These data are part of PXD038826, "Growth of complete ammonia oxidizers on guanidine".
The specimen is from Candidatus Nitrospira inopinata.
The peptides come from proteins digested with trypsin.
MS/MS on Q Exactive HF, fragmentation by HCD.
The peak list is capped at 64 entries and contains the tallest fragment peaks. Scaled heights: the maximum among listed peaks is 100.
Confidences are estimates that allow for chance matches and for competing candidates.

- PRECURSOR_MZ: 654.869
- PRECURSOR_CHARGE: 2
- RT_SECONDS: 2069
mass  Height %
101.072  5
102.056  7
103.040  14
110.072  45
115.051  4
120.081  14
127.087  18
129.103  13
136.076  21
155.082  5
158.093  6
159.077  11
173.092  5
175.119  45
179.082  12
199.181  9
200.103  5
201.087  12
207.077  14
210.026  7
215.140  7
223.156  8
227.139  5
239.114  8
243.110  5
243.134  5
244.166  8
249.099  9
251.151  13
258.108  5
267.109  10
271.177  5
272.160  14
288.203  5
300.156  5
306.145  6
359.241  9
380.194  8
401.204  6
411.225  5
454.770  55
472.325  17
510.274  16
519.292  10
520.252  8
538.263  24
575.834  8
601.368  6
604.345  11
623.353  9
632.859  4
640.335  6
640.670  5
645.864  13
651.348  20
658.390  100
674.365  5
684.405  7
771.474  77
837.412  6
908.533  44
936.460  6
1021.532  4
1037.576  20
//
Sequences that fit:
* TGLEHLGEIALR (very strong)
Modifications: none | Formula: C57H97N17O18 | Intensity explained: 74% | Protein: Putative RND-type efflux transporter, transmembrane pump (NITINOP_0714, A0A0S4KQR6) | Taxon: Candidatus Nitrospira | Measured neutral mass: 1307.723 Da
Matched peaks: 102.056 is imm. E, 110.072 is imm. H, 158.093 is y1-NH3, 159.077 is b2, 175.119 is y1, 215.140 is LE-CO internal, 223.156 is HL-CO internal, 239.114 is EH-CO internal, 243.134 is LE internal, 244.166 is a3, 249.099 is EH-H2O internal, 251.151 is HL internal, 267.109 is EH internal, 271.177 is y2-NH3, 272.160 is b3, 288.203 is y2, 300.156 is GLE internal, 359.241 is y3, 380.194 is LEH internal, 401.204 is b4, 454.770 is y8²⁺, 472.325 is y4, 519.292 is y9²⁺, 520.252 is b5-H2O, 538.263 is b5, 575.834 is y10²⁺, 601.368 is y5, 604.345 is y11²⁺, 623.353 is a6, 645.864 is p-H2O²⁺, 651.348 is b6, 658.390 is y6, 771.474 is y7, 837.412 is b8, 908.533 is y8, 1021.532 is b10, 1037.576 is y9